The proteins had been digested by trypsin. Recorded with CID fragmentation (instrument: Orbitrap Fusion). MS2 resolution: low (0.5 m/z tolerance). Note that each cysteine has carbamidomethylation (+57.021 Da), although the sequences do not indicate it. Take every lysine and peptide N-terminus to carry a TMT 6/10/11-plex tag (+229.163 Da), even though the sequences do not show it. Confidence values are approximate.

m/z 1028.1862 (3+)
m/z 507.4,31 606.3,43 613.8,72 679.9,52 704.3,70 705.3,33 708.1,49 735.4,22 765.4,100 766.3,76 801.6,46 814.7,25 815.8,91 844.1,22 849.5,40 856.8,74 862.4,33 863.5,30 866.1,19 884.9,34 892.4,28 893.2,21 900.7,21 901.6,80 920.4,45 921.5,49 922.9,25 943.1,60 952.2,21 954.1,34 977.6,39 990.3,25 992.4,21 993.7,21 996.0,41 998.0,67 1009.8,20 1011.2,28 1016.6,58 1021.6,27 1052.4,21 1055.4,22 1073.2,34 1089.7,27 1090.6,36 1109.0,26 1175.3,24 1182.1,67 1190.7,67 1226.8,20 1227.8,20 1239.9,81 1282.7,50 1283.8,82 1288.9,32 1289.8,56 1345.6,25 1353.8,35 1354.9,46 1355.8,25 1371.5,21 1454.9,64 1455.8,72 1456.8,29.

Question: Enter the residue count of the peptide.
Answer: Residue count: 24.

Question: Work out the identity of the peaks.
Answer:
ion	m/z
y2	507.4
y3	606.3
y4	735.4
y5	849.5
y6	920.4
y7	1021.6
y9	1282.7
y10	1353.8
y11	1454.9
b4	704.3
b6	862.4
b8	1089.7
b9	1226.8
b9^2+	613.8
b11^2+	708.1
b12^2+	765.4
b13^2+	814.7
b22^2+	1288.9
b15-NH3^2+ or b15-H2O^2+	892.4
b19-NH3^2+ or b19-H2O^2+	1109.0
b23-NH3^2+ or b23-H2O^2+	1345.6
b4 isotope	705.3
y11 isotope	1455.8

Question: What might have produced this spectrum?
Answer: IFVDGTLNHMGDVTATCTANEVMK
Reliability: 99%

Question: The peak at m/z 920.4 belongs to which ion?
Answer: m/z 920.4 corresponds to y6, i.e. the last 6 residues (ANEVMK), charge 1+.

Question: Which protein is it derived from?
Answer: Uncharacterized protein (PAPYR_2234, A0ABQ8URQ0), residues 64 to 87.

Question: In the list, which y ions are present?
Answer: y2, y3, y4, y5, y6, y7, y9, y10 and y11.